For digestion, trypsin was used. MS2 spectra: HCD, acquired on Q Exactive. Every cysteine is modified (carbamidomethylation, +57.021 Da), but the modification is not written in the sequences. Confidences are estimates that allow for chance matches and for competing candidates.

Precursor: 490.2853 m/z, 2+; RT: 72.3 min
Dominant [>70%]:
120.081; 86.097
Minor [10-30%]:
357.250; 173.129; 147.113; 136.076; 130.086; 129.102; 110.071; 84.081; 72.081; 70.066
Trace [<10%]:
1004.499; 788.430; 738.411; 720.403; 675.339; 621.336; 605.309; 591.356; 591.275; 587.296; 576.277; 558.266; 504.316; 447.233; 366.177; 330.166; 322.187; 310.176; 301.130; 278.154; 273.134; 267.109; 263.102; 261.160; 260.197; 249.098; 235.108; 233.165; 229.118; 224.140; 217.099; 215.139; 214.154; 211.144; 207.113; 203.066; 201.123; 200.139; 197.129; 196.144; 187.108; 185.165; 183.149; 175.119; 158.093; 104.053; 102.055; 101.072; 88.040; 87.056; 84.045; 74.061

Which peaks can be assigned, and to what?
147.113 [y1], 260.197 [y2], 357.250 [y3], 504.316 [y4], 591.356 [y5], 738.411 [y6], 129.102 [y1-H2O], 130.086 [y1-NH3], 720.403 [y6-H2O], 224.140 [b2-H2O], 605.309 [b5-H2O], 101.072 [a1], 214.154 [a2], 183.149 [internal PI-CO], 207.113 [internal FS-CO], 211.144 [internal PI], 217.099 [internal FS-H2O], 233.165 [internal LF-CO], 235.108 [internal FS], 261.160 [internal LF], 70.066 [Imm-P], 84.045 [Imm-Q-NH3], 84.081 [Imm-K-NH3], 86.097 [Imm-L/I], 120.081 [Imm-F]

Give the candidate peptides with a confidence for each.
  QLFSFPIK | firm
Likely interfering peptide: FDSLTDLVEHYK, 3+, precursor 489.58. Ions: 263.102 [b2], 310.176 [y2], 447.233 [y3], 576.277 [y4], 788.430 [y6], 1004.499 [y8]